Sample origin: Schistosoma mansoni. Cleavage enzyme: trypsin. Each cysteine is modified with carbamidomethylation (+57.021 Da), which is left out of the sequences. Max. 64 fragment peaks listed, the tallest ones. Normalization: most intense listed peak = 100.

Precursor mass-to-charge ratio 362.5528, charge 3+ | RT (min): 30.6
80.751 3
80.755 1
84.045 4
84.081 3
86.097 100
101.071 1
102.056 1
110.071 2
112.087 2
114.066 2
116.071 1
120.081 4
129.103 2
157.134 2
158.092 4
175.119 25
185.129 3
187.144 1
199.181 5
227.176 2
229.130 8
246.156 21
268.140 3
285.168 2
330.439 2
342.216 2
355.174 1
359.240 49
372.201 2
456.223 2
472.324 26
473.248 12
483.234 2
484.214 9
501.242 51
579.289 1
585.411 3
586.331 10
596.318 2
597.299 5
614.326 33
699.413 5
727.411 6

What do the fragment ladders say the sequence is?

Precursor at m/z 362.5528 and 3+, hence neutral mass 1084.637 Da.

y series, C-terminal end first, starting from the mass of water plus a proton (19.018):
y1 175.119: +156.101 = R
y2 246.156: +71.037 = A
y3 359.240: +113.084 = L/I
y4 472.324: +113.084 = L/I
y5 585.411: +113.087 = L/I
Remaining mass between the last y ion and MH+: 500.23 = a stretch of undetermined residues

b series | from N-terminus | start H+ (1.007):
b2 285.168: +284.161 = a gap (could be Q + R, in either order)
b3 372.201: +87.033 = S
b4 501.242: +129.041 = E
b5 614.326: +113.084 = L/I
b6 727.411: +113.085 = L/I
Beyond the last b ion, up to the whole peptide (MH+, less water): 340.22 = a stretch of undetermined residues

From these steps alone: <284.161>SELLLAR. Each L may be isoleucine.

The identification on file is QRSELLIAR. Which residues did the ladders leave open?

The gap of 284.161 is QR, calculated 284.160.
The peptide's calculated mass is 1084.635 Da.

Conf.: confident
What each peak is:
175.119  y1
246.156  y2
359.240  y3
472.324  y4
585.411  y5
285.168  b2
372.201  b3
501.242  b4
614.326  b5
727.411  b6
158.092  y1-NH3
229.130  y2-NH3
342.216  y3-NH3
268.140  b2-NH3
355.174  b3-NH3
483.234  b4-H2O
484.214  b4-NH3
596.318  b5-H2O
597.299  b5-NH3
101.071  a1
473.248  a4
586.331  a5
699.413  a6
157.134  internal-IA-CO
185.129  internal-IA
199.181  internal-LL-CO
227.176  internal-LL
84.045  immonium E-H2O
86.097  immonium L/I
102.056  immonium E
112.087  immonium R-NH3